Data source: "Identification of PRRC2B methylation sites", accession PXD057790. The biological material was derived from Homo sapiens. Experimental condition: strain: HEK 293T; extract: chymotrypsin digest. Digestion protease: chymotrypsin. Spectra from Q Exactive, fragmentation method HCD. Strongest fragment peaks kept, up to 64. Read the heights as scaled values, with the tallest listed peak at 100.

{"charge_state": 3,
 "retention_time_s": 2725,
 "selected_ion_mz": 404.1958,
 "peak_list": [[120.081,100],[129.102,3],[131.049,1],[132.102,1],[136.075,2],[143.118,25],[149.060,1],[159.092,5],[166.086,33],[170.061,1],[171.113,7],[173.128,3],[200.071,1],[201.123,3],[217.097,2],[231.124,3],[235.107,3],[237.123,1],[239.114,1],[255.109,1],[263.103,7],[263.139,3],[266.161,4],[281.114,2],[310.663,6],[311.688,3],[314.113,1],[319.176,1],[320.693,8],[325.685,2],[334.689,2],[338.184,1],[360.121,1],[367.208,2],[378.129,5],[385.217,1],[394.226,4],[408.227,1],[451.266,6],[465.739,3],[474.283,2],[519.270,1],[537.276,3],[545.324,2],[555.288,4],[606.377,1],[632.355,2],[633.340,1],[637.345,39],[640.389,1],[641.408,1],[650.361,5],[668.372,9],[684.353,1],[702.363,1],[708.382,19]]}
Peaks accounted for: y1+ +F = 166.086, y2+ +D = 281.114, b2+ +KH = 266.161, b3+ +T = 367.208, b5+ +TS = 555.288, b6+ +I = 668.372, b6++ = 334.689, b7++ +F = 408.227, b8++ +D = 465.739, y2-H2O+ = 263.103, y3-H2O+ = 378.129, b5-H2O+ = 537.276, b6-H2O+ = 650.361, b6-H2O++ = 325.685, SI-CO internal = 173.128, SI internal = 201.123, HT internal = 239.114, Imm-F = 120.081
Rank 1: KHTTSIFDDF (confidence 99%)
Elemental formula: C55H79N13O18
Precursor error: -0.9 ppm
Explained intensity: 53%
Cleavages seen: 7 of 9
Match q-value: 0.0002
Observed mass: 1209.566 Da